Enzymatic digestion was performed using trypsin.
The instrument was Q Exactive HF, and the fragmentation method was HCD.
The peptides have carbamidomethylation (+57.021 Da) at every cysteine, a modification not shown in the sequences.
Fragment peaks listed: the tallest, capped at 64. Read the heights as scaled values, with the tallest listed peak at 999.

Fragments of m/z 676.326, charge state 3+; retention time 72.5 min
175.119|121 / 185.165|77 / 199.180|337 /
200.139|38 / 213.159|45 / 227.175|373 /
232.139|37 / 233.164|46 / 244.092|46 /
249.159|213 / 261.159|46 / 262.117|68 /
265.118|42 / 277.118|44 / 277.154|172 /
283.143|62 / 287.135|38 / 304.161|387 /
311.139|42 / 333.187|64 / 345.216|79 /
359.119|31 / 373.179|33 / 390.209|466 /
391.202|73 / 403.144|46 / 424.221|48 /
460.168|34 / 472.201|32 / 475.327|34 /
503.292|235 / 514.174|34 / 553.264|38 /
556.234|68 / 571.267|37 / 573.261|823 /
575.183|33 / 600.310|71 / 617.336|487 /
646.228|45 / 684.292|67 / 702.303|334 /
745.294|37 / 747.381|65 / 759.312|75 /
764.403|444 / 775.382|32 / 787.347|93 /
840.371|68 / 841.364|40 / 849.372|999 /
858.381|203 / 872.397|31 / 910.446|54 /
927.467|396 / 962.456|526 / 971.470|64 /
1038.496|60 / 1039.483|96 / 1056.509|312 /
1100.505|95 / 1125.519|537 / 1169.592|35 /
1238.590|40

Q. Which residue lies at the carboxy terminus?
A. It is arginine (R).

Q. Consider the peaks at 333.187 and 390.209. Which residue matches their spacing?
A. The gap amounts to 57.022; the matching residue is glycine (G) at residue mass 57.021.

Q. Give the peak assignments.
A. y(1) +R (175.119), y(2) +G (232.139), y(3) +T (333.187), y(4) +G (390.209), y(5) +I (503.292), y(6) +N (617.336), y(7) +F (764.403), y(8) +Y (927.467), y(9) +E (1056.509), y(10) +I (1169.592), b(2) +VL (213.159), b(5) +DQD (571.267), b(7) +TD (787.347), b(8) +A (858.381), b(9) +I (971.470), b(10) +E (1100.505), y(4)-NH3 (373.179), y(6)-NH3 (600.310), y(7)-NH3 (747.381), y(8)-NH3 (910.446), y(9)-H2O (1038.496), y(9)-NH3 (1039.483), b(5)-H2O (553.264), b(8)-H2O (840.371), a(2) (185.165), internal-DQD (359.119), internal-DTDA (403.144), internal-DQDT (460.168), internal-LDQD (472.201)

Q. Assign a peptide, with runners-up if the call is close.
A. VLDQDTDAIEYFNIGTGR (0.99)
Further peaks fit a co-eluting peptide: LLYLFEPGDER (2+, m/z 676.35): b(2) (227.175), y(2) (304.161), y(5) (573.261), y(6) (702.303), y(7) (849.372), y(8) (962.456), y(9) (1125.519)